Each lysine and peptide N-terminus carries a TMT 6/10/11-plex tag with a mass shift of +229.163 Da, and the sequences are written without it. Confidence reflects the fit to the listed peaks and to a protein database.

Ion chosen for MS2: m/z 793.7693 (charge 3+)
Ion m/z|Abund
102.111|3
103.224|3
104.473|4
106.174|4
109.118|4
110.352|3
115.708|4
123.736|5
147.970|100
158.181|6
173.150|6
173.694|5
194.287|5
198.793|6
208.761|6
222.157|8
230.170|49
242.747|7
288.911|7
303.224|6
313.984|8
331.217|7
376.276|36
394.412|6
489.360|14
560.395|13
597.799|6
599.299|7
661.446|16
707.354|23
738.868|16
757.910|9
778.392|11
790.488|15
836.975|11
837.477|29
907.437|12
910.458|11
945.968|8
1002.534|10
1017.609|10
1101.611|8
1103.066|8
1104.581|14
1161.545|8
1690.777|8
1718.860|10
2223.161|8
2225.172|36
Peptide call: TNFDAERDALNIETAIK, probability 99%
Modifications: only the fixed ones | Elemental formula: C98[13C]8H173N25[15N]2O34 | Calculated monoisotopic mass: 2378.2847 Da | Error: +0.6 ppm | Intensity explained: 44% | Cleavage: one end was not made by the enzyme
Ion assignments:
whole tag 230.170
a1 303.224
b1 331.217
y1 376.276
y2 489.360
y3 560.395
y4 661.446
b4 707.354
b11²⁺ 738.868
b5 778.392
y5 790.488
y13²⁺ 836.975
b6 907.437
b14²⁺ 910.458
b15²⁺ 945.968
y7 1017.609
b8-NH3 1161.545
b13 1718.860

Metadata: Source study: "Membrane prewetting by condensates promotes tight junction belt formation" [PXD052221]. Species: Canis lupus familiaris. APEX2 biotin-phenol labelling, SP3 digestion with trypsin, TMT10plex labelling, high-pH fractionation into 6 fractions, nanoLC on Orbitrap Fusion Lumos, data-dependent acquisition. Sample details: strain: MDCK-II. Proteins were cut into peptides with trypsin. The instrument in this experiment was Orbitrap Fusion Lumos.